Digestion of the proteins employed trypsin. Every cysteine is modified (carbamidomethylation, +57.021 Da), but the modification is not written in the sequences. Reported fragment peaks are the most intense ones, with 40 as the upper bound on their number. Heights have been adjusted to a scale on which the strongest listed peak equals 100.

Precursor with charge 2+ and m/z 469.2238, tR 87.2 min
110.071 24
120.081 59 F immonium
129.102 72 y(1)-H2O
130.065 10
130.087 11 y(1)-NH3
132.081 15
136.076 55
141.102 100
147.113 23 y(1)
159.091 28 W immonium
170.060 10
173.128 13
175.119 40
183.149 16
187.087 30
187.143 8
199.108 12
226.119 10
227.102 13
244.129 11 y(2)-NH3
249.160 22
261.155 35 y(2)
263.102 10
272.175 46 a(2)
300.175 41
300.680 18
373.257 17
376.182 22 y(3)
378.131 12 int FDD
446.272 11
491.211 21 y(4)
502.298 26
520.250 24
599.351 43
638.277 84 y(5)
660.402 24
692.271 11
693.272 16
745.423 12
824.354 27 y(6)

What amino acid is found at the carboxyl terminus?
It is lysine (K).

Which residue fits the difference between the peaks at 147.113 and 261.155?
A residue mass of 114.043, that of asparagine (N), matches the observed gap of 114.042.

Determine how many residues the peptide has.
Residue count: 7.

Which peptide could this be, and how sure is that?
LWFDDNK
Probability correct: 0.99
Other contenders: nothing close
Likely co-fragmented peptide: KM[Oxidation]WDDLPEVVR [z=3] - y(1) = 175.119 | y(3) = 373.257 | y(4) = 502.298 | y(5) = 599.351 | b(5) = 692.271